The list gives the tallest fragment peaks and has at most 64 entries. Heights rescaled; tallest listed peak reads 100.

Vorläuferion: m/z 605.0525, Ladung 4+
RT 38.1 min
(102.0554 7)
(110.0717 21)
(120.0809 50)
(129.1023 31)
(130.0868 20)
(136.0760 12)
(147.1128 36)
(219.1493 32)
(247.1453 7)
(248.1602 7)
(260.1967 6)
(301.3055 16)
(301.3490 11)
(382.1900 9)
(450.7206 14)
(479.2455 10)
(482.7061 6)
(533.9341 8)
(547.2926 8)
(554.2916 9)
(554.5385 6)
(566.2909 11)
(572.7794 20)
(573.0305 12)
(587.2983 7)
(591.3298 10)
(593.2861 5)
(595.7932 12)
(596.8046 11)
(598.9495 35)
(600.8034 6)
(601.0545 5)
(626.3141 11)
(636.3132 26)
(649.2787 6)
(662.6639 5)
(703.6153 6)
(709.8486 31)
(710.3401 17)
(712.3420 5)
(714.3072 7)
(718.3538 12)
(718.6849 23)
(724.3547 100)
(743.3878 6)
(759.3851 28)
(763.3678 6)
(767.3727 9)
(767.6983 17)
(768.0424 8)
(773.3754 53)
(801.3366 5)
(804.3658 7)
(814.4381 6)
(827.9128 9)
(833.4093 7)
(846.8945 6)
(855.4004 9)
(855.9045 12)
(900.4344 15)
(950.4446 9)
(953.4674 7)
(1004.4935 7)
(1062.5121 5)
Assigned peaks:
  724.35 y19+++
  773.38 y20+++
  120.08 imm. F
  147.11 y1
  219.15 a2
  129.10 y1-H2O
  759.39 b13++
  110.07 imm. H
  130.09 y1-NH3
  900.43 y8
  450.72 y8++
  626.31 y6
  479.25 y5
  827.91 b14++
  382.19 y7++
  547.29 b5
  248.16 y2
  247.15 b2
  1004.49 b17-H2O++
  763.37 y7
Ranked matches:
- VFSVNNFQRRGPDHHFSGSTK (probable, 90%)
Chemical formula: C106H157N35O31
Error: +1.0 ppm
Share of listed intensity explained: 50%
From protein: Metabotropic glycine receptor (Gpr158, Q8C419)
Organism: Mus musculus
Precursor neutral mass: 2416.181 Da
Order taken from the database: S3-N5, N6-D13, S17-S19

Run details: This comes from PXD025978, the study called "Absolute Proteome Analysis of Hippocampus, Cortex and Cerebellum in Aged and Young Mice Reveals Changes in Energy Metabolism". The sample is from Mus musculus. Experimental condition: strain: C57BL/10J; extract: SDS lysate, MED FASP LysC and trypsin digest. Proteins were cut into peptides with trypsin. Spectra from Q Exactive HF, fragmentation method HCD.